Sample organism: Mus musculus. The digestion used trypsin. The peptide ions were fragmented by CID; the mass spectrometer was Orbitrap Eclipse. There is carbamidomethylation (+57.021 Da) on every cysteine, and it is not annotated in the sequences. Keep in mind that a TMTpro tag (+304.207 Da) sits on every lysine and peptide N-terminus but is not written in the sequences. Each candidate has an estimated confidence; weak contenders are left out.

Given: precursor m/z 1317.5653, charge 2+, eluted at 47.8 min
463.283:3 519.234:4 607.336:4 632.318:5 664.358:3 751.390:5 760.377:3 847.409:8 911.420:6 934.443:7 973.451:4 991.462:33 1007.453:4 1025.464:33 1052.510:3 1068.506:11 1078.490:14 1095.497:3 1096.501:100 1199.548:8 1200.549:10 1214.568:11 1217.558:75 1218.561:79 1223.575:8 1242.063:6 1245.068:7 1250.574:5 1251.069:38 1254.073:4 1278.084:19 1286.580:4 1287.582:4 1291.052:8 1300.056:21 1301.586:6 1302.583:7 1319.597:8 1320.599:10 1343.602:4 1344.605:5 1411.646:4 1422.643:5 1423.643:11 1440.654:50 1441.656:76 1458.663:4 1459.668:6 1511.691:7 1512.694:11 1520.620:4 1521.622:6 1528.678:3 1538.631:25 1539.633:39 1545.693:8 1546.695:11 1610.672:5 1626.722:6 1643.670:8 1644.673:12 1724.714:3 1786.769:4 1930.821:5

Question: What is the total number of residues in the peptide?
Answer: Number of residues: 23.

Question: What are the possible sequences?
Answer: ASGSGSCNAPGS(ph)PEGSSQLCSPR (confidence 0.99)

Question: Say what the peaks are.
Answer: b2 = 463.283 | y4 = 519.234 | b4 = 607.336 | y5 = 632.318 | b5 = 664.358 | b6 = 751.390 | y6 = 760.377 | y7 = 847.409 | b7 = 911.420 | y8 = 934.443 | y9-H2O = 973.451 | y9 = 991.462 | b8-H2O = 1007.453 | b8 = 1025.464 | a9 = 1068.506 | b9-H2O = 1078.490 | b9 = 1096.501 | y11-H2O = 1199.548 | y11-H2O isotope = 1200.549 | y11 = 1217.558 | y11 isotope = 1218.561 | b11 = 1250.574 | y12-H3PO4 = 1286.580 | y12-H3PO4 isotope = 1287.582 | b12-H3PO4 = 1319.597 | b12-H3PO4 isotope = 1320.599 | y13-H3PO4 = 1343.602 | y13-H3PO4 isotope = 1344.605 | y14-H3PO4 = 1440.654 | y14-H3PO4 isotope = 1441.656 | y15-H3PO4 = 1511.691 | y15-H3PO4 isotope = 1512.694 | y14-H2O = 1520.620 | y14-H2O isotope = 1521.622 | y14 = 1538.631 | y14 isotope = 1539.633 | b14-H3PO4 = 1545.693 | b14-H3PO4 isotope = 1546.695 | b14 = 1643.670 | b14 isotope = 1644.673

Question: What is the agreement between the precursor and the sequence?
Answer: The m/z should be 1317.5659 in theory, so the error is -0.4 ppm.